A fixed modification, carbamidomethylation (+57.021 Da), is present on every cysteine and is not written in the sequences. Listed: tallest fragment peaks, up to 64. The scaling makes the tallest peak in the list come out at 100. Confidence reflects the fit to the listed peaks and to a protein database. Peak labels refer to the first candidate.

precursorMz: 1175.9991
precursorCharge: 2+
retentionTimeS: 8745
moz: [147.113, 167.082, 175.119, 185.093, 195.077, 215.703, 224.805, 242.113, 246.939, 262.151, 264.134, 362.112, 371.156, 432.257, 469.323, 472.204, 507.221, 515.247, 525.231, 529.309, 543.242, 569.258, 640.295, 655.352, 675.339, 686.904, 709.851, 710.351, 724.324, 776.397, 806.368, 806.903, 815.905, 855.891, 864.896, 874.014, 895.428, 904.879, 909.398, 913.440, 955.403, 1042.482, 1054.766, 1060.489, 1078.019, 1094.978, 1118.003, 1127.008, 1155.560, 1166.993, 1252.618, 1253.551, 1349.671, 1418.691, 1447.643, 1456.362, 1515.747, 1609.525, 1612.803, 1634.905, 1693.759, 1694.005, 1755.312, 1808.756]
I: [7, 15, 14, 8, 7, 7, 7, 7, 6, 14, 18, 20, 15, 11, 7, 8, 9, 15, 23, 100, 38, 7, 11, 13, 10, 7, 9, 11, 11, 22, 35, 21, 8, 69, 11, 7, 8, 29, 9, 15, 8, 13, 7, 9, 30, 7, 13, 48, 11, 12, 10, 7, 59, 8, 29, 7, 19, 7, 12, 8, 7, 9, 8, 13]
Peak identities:
  175.119 y1
  262.151 y2
  432.257 y4
  529.309 y5
  1253.551 y11
  1447.643 y13
  724.324 y13++
  1808.756 y16
  904.879 y16++
  955.403 y17++
  543.242 b6
  640.295 b7
  655.352 y7-H3PO4
  913.440 y9-H3PO4
  1042.482 y10-H3PO4
  1155.560 y11-H3PO4
  1252.618 y12-H3PO4
  1349.671 y13-H3PO4
  675.339 y13-H3PO4++
  855.891 y16-H3PO4++
  525.231 b6-H2O
  806.368 b9-H3PO4
  515.247 a6
  1127.008 precursor-H3PO4++
  1166.993 precursor-H2O++
  167.082 internal PS-H2O
  185.093 internal PS
  242.113 internal PSG
  362.112 internal PPS[Phospho]
  371.156 internal PSGE
  472.204 internal PSGET
  569.258 internal PSGETP
Assignment: APSGETPPS[Phospho]PPLEEEGS[Phospho]PGLSR
Chance of being right: 0.99
Modifications: phosphorylation on S9 and phosphorylation on S17
Precursor mass error: +2.9 ppm
Explained intensity: 68%
Bond coverage: 9 of 21
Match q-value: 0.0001
Residues the ladder does not order: A1-E5, P8-S9, L12-S17, G19-L20

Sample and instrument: The origin of the sample is Mus musculus. Sample conditions: material: cerebellar neural progenitor cells (primary culture); extract: phosphopeptides. Digest: trypsin. The peptides were measured on LTQ Orbitrap Elite.